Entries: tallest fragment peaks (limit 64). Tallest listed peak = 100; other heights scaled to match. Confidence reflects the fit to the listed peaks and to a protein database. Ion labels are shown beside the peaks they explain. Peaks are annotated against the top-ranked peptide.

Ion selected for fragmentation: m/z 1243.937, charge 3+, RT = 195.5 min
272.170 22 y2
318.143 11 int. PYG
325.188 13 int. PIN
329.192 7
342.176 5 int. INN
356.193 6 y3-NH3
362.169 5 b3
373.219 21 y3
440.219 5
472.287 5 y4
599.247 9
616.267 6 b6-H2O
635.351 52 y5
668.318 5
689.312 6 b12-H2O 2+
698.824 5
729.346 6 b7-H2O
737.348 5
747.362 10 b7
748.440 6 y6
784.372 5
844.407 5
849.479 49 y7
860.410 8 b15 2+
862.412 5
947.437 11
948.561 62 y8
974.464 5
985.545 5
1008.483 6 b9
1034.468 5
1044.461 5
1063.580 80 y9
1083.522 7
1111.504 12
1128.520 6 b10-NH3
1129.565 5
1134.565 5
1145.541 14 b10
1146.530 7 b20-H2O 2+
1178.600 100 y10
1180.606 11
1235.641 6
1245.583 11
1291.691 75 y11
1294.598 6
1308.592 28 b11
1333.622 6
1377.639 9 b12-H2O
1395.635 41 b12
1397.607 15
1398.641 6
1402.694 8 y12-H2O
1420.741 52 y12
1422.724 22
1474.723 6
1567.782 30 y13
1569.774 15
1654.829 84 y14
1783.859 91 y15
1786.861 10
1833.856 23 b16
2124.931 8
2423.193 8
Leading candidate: TPYGSQLNFHYSPINNLESFELDDVTIYVTPR (confidence 99%)
Mods: none
Chemical formula: C170H249N41O54
Measured neutral mass: 3728.789 Da

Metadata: The analysed material came from Schistosoma mansoni. Sample conditions: material: male posterior third (back end); time: adult, 45 days after mouse infection; sex: male. Digestion of the proteins employed trypsin.